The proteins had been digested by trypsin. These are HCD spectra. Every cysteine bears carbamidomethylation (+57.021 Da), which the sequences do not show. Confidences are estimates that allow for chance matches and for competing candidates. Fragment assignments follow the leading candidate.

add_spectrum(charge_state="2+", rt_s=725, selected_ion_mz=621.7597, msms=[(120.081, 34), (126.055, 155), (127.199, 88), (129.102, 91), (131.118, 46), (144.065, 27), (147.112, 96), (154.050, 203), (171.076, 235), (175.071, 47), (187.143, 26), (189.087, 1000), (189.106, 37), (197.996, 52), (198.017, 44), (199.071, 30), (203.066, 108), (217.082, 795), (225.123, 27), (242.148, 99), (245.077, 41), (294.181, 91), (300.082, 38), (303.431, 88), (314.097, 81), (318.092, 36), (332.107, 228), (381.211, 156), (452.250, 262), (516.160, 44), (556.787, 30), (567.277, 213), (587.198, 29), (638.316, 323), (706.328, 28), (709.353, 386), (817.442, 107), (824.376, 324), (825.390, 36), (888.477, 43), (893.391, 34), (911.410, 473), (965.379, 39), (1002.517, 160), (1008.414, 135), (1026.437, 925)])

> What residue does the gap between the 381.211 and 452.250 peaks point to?
Subtraction gives 71.039, which matches the residue mass of alanine (A) (71.037).

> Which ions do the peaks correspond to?
y1 at 147.112 | y2 at 294.181 | y3 at 381.211 | y4 at 452.250 | y5 at 567.277 | y6 at 638.316 | y7 at 709.353 | y8 at 824.376 | y9 at 911.410 | y10 at 1026.437 | b2 at 217.082 | b3 at 332.107 | y1-H2O at 129.102 | y9-H2O at 893.391 | b2-H2O at 199.071 | b3-H2O at 314.097 | b5-H2O at 516.160 | b6-H2O at 587.198 | a2 at 189.087 | int DS-CO at 175.071 | int DS at 203.066 | int ED at 245.077 | int DSD-H2O at 300.082 | int DSD at 318.092 | imm. F at 120.081

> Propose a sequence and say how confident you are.
SEDSDAADASFK - 99%

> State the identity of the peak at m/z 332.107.
You are looking at b3 at m/z 332.107, which corresponds to the first 3 residues (SED), charge 1+.

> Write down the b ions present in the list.
b2 and b3.